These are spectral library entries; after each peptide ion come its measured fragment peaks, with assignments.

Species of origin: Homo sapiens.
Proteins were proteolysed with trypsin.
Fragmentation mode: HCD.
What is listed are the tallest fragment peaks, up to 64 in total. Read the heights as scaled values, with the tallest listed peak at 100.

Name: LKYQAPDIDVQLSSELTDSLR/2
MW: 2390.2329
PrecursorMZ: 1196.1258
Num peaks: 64
110.072 9
120.081 10
129.102 31
136.076 14 Y immonium
138.055 11
175.119 18 y1
204.088 5
242.187 22 b2
292.131 18 int YQ
363.167 23 int YQA
375.236 39 y3
405.251 15 b3
448.221 12
491.263 5 int KYQA
516.285 9 b4-NH3
519.257 37
521.280 5
533.310 14 b4
576.349 9 a5
586.338 6 b5-H2O
587.319 24 b5-NH3
591.309 9 y5
604.347 58 b5
704.397 11 y6
750.384 9
816.427 15 b7
845.455 9
894.455 10 y16++
920.469 14 y8
929.510 9 b8
930.497 12
985.498 10 y18-NH3++
1007.506 24 y9
1044.508 22
1075.537 10 y19++
1076.039 19 y19++ iso1
1120.587 16 y10
1121.577 13
1140.081 11
1140.618 11
1141.135 10
1153.184 5
1159.572 9
1187.602 14
1193.690 13
1198.110 22
1243.622 5
1246.586 21
1248.642 28 y11
1252.628 34
1256.596 11
1257.114 19
1347.700 30
1384.769 6
1462.739 25 y13
1464.708 12
1575.836 17 y14
1576.817 20
1691.851 5
1787.906 100 y16
1858.946 28 y17
1860.929 15
1987.987 10
2017.015 8 b18
Est. probability: 99%

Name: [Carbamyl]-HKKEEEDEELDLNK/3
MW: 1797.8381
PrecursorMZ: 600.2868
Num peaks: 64
129.102 100 y1-H2O
130.086 33 y1-NH3
136.076 11
147.113 47 y1
155.093 13
201.123 11 int LD-CO
209.092 10
215.139 32 int EL-CO
217.082 10 int ED-CO
226.118 47
227.139 10
229.119 12 int LD
241.082 22 int EE-H2O
243.132 25 int EL
244.129 30 y2-NH3
245.077 19 int ED
259.092 17 int EE
261.156 62 y2
292.140 19 b2-NH3
309.166 18 b2
356.108 14 int EED-H2O
357.213 10 y3-NH3
374.119 14 int EED
374.239 52 y3
382.187 10
391.197 19
412.697 18 b6++
448.708 38
461.207 10 b7-H2O++
461.699 22 b7-NH3++
470.213 24 b7++
489.266 42 y4
504.227 11
513.226 19
526.225 11 b8-NH3++
531.268 12
534.734 12 b8++
568.744 19
577.750 32
579.945 15
580.282 23
585.951 85
590.248 19 b9-H2O++
590.739 20 b9-NH3++
594.282 13 p-H2O+++
594.611 47 p-NH3+++
602.352 46 y5
634.292 12
660.308 12
682.800 11
691.806 48
704.303 13 b11-H2O++
704.799 27 b11-NH3++
713.303 62 b11++
731.392 45 y6
745.847 10 y12++
810.393 15
827.370 10
830.427 10
860.433 22 y7
939.414 11 b7
947.473 25
959.483 22
975.465 36 y8
Est. probability: 99%